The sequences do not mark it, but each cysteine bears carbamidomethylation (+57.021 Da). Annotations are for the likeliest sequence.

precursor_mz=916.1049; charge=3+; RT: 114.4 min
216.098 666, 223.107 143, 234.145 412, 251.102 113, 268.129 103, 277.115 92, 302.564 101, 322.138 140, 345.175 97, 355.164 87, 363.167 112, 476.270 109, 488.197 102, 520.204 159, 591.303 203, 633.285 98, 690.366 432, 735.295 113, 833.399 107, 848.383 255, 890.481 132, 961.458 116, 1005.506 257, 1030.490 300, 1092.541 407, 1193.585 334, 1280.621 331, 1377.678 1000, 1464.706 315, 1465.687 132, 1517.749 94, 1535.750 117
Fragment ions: y2 +SK at 234.145 | y4 +LE at 476.270 | y5 +D at 591.303 | y6 +V at 690.366 | y8 +SI at 890.481 | y9 +D at 1005.506 | y10 +S at 1092.541 | y11 +T at 1193.585 | y12 +S at 1280.621 | y13 +P at 1377.678 | y14 +S at 1464.706 | y15 +A at 1535.750 | b2 +SQ at 216.098 | b3 +F at 363.167 | b6 +EQD at 735.295 | b7 +I at 848.383 | b8 +L at 961.458 | y3-H2O at 345.175 | b9-H2O at 1030.490 | internal SY-CO at 223.107 | internal SY at 251.102 | internal SYA at 322.138 | internal PSTSD at 488.197 | internal FEQD at 520.204
Assignment: SQFEQDILSYASPSTSDSIVDLESK
Posterior probability: 0.99
Alternative assignments: none in contention
Modifications: none; Elemental formula: C118H184N28O47; Monoisotopic mass: 2745.2869 Da; Mass error: +2.2 ppm; Measured neutral mass: 2745.293 Da

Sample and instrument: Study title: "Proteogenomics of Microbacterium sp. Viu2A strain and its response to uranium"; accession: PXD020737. This sample is of Microbacterium sp. origin. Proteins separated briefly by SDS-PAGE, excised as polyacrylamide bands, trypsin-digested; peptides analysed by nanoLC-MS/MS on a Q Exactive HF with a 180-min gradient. Recorded for this sample: strain: Viu2A. Enzyme: trypsin. Instrument: Q Exactive HF.